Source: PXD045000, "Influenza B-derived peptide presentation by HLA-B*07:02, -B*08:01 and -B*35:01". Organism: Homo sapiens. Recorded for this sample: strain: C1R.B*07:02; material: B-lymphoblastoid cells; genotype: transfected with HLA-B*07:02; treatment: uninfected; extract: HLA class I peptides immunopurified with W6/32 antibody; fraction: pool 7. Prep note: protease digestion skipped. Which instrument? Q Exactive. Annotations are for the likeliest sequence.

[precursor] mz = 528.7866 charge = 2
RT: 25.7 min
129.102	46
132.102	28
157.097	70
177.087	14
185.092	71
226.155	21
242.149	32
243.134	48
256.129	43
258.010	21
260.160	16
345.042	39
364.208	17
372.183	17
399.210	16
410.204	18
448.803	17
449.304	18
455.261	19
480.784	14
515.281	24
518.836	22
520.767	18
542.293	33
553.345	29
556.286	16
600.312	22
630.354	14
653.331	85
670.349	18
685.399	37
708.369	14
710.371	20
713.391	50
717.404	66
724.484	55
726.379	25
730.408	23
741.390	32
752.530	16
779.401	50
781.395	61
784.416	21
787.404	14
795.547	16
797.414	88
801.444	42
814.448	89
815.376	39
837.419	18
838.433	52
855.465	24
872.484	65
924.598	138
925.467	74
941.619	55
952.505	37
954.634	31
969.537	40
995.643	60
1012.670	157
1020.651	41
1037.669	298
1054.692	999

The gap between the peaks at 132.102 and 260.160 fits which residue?
The interval measures 128.058 and matches glutamine (Q), residue mass 128.059.

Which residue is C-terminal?
Leucine or isoleucine, symbol L/I.

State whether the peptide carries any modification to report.
Negative.

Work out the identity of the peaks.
{"y1": 132.102, "a2": 157.097, "b2": 185.092, "y2-H2O": 242.149, "y2-NH3": 243.134, "b3": 256.129, "y2": 260.160, "b9++": 399.210, "b5": 455.261, "y5": 515.281, "b6": 542.293, "b8-H2O": 708.369, "b8": 726.379, "y7": 730.408, "b9-H2O": 779.401, "y8-NH3": 784.416, "b9": 797.414, "y8": 801.444, "y9": 872.484, "b10": 925.467, "y10-NH3": 952.505, "y10": 969.537}

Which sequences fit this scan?
#1 SPAAKSPSAQL | 0.99

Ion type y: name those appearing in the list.
y1, y2, y5, y7, y8, y9 and y10.

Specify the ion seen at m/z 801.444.
m/z 801.444 is y8: the last 8 residues (AKSPSAQL), charge 1+.

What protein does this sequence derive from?
Dynactin subunit 1 (DCTN1, Q14203), residues 1175 to 1185.

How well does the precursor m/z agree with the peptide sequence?
The computed m/z is 528.7878; the error is therefore -2.3 ppm.